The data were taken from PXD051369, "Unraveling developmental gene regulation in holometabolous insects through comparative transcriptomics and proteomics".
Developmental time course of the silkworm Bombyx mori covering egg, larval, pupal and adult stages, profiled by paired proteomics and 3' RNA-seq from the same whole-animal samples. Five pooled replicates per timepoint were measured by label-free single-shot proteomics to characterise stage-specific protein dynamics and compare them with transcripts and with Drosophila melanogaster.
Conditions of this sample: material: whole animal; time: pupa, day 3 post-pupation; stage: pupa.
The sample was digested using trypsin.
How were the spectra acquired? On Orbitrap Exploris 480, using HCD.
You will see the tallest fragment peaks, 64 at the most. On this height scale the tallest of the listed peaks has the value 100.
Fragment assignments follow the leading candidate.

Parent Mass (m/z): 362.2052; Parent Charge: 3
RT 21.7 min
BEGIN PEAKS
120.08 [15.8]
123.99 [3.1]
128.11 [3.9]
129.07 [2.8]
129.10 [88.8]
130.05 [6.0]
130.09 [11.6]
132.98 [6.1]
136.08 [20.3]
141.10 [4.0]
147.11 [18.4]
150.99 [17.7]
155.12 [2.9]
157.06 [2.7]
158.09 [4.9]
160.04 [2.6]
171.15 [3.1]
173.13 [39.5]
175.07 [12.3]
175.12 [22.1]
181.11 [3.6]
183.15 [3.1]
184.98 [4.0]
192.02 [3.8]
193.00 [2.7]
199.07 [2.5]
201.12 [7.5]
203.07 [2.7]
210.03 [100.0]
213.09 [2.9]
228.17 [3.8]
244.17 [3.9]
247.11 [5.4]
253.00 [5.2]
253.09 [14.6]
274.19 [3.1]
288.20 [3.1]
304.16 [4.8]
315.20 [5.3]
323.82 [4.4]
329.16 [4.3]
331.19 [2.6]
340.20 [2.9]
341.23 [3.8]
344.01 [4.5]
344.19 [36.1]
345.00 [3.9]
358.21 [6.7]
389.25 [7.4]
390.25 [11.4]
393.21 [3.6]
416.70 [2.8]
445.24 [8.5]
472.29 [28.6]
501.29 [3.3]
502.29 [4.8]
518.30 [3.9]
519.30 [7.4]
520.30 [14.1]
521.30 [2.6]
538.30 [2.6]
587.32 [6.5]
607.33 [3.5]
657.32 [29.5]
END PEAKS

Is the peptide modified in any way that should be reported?
No, there is none to report.

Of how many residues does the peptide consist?
10 residues.

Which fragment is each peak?
- 129.10: y1-H2O
- 173.13: a2
- 657.32: y6
- 147.11: y1
- 130.09: y1-NH3
- 445.24: y4
- 201.12: b2
- 358.21: y3
- 329.16: y6++
- 393.21: y7++
- 340.20: y3-H2O

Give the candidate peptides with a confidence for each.
TVVKPDSPNK
Confidence: high, 99%
Lower-ranked matches: n/a

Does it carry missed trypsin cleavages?
Zero missed sites.

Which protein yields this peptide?
CSC1-like protein 2 (A0A8R2QX30), residues 416 to 425.

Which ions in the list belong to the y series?
y1, y3, y4, y6 and y7.